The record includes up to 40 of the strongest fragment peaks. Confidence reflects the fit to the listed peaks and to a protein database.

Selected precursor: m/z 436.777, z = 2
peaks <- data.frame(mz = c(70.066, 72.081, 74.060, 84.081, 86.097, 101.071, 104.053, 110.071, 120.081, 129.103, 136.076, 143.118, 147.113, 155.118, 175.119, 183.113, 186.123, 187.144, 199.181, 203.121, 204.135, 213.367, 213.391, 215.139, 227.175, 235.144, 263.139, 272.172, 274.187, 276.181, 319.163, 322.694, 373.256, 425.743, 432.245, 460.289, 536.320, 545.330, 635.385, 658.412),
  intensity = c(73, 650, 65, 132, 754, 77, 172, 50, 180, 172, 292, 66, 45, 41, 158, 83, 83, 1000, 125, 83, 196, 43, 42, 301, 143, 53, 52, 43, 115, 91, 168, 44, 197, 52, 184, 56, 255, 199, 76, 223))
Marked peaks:
y_1 +K 147.113
y_2 +G 204.135
y_3 +N(+0.98) 319.163
y_4 +I 432.245
y_5 +L 545.330
y_6 +I 658.412
b_2 +TL 215.139
y_1-H2O 129.103
y_2-H2O 186.123
a_1 74.060
a_2 187.144
int(LI-CO) 199.181
int(LI) 227.175
K-NH3 immonium 84.081
L/I immonium 86.097
Top candidate: TLILIN(+0.98)GK [almost certain, 99%]
PTMs: deamidation on N6; Molecular formula: C40H73N9O12; Theoretical neutral mass: 871.5379 Da; Bonds covered: 6 of 7; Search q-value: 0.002; Observed mass: 871.539 Da

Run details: The sample was prepared from Maribacter sp. MAR_2009_72. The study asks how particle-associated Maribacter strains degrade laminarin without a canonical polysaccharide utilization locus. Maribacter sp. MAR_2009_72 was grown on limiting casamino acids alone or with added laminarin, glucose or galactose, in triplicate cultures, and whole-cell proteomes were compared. Sample details: strain: MAR_2009_72 (DSM 29384); material: cells; medium: HaHa_100V with 0.3 g/L casamino acids; treatment: galactose; dose: 2 g/L; time: harvest at OD600 0.25. The digest was prepared with trypsin. Acquired on Q Exactive HF with HCD.